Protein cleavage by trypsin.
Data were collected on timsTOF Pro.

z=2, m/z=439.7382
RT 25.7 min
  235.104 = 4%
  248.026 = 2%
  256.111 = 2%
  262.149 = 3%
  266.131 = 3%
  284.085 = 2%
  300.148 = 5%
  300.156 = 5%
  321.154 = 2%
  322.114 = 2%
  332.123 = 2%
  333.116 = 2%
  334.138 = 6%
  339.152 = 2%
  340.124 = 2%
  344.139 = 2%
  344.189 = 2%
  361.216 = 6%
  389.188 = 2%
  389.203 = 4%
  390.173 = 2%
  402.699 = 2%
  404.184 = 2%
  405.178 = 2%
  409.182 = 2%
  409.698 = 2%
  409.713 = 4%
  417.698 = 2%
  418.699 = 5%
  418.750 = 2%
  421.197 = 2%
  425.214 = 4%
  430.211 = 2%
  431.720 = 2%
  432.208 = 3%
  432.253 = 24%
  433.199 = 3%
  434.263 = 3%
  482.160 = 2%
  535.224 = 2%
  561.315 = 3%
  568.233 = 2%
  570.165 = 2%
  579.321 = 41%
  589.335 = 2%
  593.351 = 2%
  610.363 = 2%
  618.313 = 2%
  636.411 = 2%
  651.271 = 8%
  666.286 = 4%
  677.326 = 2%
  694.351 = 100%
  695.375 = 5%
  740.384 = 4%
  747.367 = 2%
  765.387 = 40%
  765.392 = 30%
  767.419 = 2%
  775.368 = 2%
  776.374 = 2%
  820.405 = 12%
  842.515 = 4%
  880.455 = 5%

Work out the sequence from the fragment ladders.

Precursor m/z 439.7382 at 2+ works out to 877.462 Da neutral mass.

We read the y series from the C-terminus, starting from water plus a proton (19.018):
y2 262.149: +243.131 = a gap consistent with D + K, or R + S
y3 361.216: +99.067 = V
y4 432.253: +71.037 = A
y5 579.321: +147.068 = F
y6 694.351: +115.030 = D
y7 765.387: +71.036 = A
What is left from the last y ion to MH+: 113.08 = L/I

So far the sequence reads LADFAV[gap 243.131], with masses in place of the unread parts. Any L could be I.

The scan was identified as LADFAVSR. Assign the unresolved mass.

243.131 = SR (calculated 243.133)
The peptide's calculated mass is 877.466 Da.

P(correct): 99%
Peak labels: 262.149 -> y2, 300.156 -> b3, 334.138 -> int. ADF, 344.189 -> y3-NH3, 361.216 -> y3, 432.253 -> y4, 561.315 -> y5-H2O, 579.321 -> y5, 677.326 -> y6-NH3, 694.351 -> y6, 747.367 -> y7-H2O, 765.387 -> y7